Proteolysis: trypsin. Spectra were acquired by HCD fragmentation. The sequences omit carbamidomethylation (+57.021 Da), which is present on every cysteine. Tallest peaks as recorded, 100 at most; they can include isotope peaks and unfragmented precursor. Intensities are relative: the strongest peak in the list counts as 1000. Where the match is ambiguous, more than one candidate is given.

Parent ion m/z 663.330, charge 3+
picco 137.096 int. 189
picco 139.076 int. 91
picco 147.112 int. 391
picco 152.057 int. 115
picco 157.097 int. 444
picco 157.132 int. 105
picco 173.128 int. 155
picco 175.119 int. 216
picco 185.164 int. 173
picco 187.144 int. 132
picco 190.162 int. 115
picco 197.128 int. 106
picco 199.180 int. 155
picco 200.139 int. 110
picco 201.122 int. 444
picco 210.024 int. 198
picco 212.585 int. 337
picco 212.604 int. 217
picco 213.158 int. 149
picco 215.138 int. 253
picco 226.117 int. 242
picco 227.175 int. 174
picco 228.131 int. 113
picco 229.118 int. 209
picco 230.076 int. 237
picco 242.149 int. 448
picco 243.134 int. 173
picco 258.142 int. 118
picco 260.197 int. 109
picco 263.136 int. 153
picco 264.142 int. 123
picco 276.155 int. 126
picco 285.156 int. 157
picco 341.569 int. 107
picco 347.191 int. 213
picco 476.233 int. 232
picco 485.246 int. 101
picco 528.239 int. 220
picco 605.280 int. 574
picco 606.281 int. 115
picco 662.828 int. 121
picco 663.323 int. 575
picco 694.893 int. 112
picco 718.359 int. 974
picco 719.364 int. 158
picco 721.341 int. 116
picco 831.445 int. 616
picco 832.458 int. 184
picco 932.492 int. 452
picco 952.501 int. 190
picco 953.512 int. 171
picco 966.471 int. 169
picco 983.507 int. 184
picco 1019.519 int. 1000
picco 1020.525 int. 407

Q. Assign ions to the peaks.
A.
147.112 y(1)
157.097 b(1)
187.144 internal TL-CO
197.128 internal TL-H2O
199.180 internal LL-CO
201.122 internal LD-CO
215.138 internal TL
227.175 internal LL
229.118 internal LD
230.076 internal DN
243.134 internal EL
258.142 y(2)-H2O
276.155 y(2)
285.156 b(2)
347.191 y(3)
476.233 y(4)
528.239 b(4)
605.280 y(5)
606.281 y(5) M+1
718.359 y(6)
719.364 y(6) M+1
831.445 y(7)
932.492 y(8)
1019.519 y(9)
1020.525 y(9) M+1

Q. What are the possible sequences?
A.
  [Carbamyl]-LQNELDNVSTLLEEAEK, 99%

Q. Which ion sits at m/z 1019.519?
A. m/z 1019.519, ion y(9), the last 9 residues (STLLEEAEK), charge 1+.

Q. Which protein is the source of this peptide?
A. Myosin-10 (MYH10, P35580), residues 1285 to 1301.